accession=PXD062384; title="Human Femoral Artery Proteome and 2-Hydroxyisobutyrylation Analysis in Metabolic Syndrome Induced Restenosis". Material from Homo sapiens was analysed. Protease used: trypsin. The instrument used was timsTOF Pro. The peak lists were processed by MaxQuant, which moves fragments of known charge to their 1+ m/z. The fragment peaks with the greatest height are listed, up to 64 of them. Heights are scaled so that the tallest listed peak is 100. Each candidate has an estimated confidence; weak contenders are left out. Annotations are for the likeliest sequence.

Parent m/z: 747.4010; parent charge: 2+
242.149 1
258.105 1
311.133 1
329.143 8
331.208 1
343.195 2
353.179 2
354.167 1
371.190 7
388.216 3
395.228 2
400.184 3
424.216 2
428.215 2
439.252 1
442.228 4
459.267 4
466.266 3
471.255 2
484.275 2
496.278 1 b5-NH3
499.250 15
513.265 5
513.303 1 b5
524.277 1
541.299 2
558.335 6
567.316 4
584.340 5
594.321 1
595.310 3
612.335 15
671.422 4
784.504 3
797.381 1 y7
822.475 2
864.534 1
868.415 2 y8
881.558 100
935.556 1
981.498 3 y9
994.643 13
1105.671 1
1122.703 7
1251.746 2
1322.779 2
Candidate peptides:
* TIGQILASTEAFSR: uncertain, 60%
Measured neutral mass: 1492.787 Da